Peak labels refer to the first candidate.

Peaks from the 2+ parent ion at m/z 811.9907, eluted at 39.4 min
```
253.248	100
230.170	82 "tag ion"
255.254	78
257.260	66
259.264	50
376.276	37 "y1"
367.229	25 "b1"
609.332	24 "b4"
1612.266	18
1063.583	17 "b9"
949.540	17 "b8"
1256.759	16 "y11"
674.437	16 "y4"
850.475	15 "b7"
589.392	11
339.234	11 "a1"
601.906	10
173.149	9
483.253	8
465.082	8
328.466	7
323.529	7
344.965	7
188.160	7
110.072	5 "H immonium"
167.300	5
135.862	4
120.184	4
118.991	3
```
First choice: (tmt)-HGANAGLVNALK(tmt)
Confidence: 99%
Chemical formula: C66[13C]8H125N19[15N]2O19; Theoretical neutral mass: 1621.9670 Da; Precursor mass error: -0.1 ppm; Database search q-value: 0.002; Precursor neutral mass: 1621.967 Da; Residues whose order the peaks leave open: G2-N4, A5-L7, A10-L11

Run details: Organism: Lathyrus oleraceus subsp. oleraceus. Recorded for this sample: material: seed protein isolate. Protease for the digest: trypsin. MS instrument: Q Exactive.